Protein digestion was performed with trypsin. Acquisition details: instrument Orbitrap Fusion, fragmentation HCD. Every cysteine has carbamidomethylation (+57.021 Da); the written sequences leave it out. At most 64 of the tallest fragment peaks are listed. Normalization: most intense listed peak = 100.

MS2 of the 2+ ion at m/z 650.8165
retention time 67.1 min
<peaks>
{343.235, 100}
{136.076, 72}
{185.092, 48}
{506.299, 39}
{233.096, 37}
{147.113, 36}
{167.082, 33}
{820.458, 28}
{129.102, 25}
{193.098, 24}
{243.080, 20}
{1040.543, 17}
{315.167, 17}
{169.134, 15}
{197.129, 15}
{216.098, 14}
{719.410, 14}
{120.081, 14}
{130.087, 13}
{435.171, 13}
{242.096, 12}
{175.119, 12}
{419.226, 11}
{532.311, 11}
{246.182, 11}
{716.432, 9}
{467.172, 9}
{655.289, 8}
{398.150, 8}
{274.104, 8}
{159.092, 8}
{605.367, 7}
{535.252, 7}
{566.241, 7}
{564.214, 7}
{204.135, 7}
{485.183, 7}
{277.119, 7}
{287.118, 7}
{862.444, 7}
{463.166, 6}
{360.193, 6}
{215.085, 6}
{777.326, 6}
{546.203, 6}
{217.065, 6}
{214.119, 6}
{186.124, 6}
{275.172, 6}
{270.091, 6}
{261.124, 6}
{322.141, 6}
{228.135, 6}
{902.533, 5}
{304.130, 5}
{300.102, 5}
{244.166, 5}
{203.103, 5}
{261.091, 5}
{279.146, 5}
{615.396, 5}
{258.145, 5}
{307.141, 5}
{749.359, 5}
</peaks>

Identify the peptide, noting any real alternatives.
EMGYTNVYPVK, 99%

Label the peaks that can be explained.
  129.102 y1-H2O
  130.087 y1-NH3
  136.076 imm Y
  147.113 y1
  169.134 int PV-CO
  186.124 int NV-CO
  197.129 int PV
  214.119 int NV
  216.098 int TN
  233.096 a2
  243.080 b2-H2O
  246.182 y2
  261.091 b2
  261.124 int YP
  300.102 b3-H2O
  304.130 int GYT-H2O
  315.167 int TNV
  322.141 int GYT
  343.235 y3
  360.193 int VYP
  463.166 b4-H2O
  506.299 y4
  564.214 b5-H2O
  605.367 y5
  719.410 y6
  777.326 b7-H2O
  820.458 y7
  1040.543 y9

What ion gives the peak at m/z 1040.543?
mz=1040.543; ion=y9; description=the last 9 residues (GYTNVYPVK), charge 1+

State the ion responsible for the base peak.
At m/z 343.235: y3, corresponding to the last 3 residues (PVK), charge 1+.